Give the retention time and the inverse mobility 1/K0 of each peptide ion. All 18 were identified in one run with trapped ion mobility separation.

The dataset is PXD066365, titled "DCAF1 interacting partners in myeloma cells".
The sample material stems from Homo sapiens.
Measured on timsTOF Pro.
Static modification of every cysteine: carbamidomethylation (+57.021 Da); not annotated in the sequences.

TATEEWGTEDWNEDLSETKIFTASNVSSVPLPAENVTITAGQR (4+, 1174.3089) RT 106.8 min; 1/K0 = 1.170
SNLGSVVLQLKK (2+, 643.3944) RT 64.4 min; 1/K0 = 0.982
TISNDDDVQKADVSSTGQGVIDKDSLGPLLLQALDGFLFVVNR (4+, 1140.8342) RT 118.9 min; 1/K0 = 1.328
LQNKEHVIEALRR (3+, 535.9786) RT 38.3 min; 1/K0 = 0.814
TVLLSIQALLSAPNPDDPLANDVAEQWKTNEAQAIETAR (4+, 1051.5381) RT 113.0 min; 1/K0 = 1.066
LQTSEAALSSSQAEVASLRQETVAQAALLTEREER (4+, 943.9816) RT 96.8 min; 1/K0 = 1.123
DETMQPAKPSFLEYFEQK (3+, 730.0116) RT 94.7 min; 1/K0 = 0.908
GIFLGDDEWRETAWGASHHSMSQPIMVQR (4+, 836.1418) RT 90.4 min; 1/K0 = 0.979
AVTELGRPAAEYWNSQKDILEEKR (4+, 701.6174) RT 76.5 min; 1/K0 = 0.908
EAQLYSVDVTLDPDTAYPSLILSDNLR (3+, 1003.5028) RT 110.1 min; 1/K0 = 1.071
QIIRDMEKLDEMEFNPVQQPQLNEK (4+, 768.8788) RT 91.6 min; 1/K0 = 0.917
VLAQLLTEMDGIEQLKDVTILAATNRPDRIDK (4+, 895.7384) RT 108.4 min; 1/K0 = 1.070
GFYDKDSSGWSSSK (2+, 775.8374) RT 47.6 min; 1/K0 = 1.001
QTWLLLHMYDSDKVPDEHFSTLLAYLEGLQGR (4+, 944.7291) RT 112.3 min; 1/K0 = 1.041
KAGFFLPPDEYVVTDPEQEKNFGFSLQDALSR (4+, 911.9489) RT 105.1 min; 1/K0 = 1.072
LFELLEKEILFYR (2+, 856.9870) RT 108.8 min; 1/K0 = 1.112
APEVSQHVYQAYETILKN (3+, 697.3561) RT 86.9 min; 1/K0 = 0.901
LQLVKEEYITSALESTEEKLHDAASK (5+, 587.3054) RT 97.2 min; 1/K0 = 0.846